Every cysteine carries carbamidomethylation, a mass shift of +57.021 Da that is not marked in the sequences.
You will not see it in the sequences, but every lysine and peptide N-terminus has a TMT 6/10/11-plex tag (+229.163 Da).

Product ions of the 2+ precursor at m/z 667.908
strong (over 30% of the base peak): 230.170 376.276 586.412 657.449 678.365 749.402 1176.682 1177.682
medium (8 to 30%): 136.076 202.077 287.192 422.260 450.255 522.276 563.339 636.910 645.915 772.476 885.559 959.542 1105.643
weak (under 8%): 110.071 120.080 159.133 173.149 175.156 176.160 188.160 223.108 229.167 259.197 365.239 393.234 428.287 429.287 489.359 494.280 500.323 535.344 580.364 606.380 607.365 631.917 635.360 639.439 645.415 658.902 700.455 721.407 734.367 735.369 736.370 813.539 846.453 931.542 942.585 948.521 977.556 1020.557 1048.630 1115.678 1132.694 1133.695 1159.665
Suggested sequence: GYLDAPLK
Certainty: near certain
Molecular formula: C57[13C]8H105N11[15N]2O16 | Explained intensity: 63% | Cleavages seen: 7 of 7 | From protein: Histidine kinase (EU348_18575, A0A411DRS0) | Residues: 51-58 | Order taken from the database: none
Fragment annotation: 136.08 = Imm-Y, 230.17 = whole tag, 259.20 = a1, 287.19 = b1, 376.28 = y1, 422.26 = a2, 450.26 = b2, 489.36 = y2, 535.34 = a3, 563.34 = b3, 586.41 = y3, 639.44 = y4-H2O, 657.45 = y4, 658.90 = precursor-H2O 2+, 678.37 = b4, 721.41 = a5, 749.40 = b5, 772.48 = y5, 846.45 = b6, 885.56 = y6, 931.54 = a7, 959.54 = b7, 1048.63 = y7

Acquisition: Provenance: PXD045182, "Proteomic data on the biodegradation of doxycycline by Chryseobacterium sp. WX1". Organism of origin: Chryseobacterium sp. P567. Conditions of this sample: strain: WX1; material: cells; time: 24 h; medium: doxycycline degradation medium. The peptides result from digestion with trypsin. MS2 spectra: HCD, acquired on Orbitrap Exploris 480.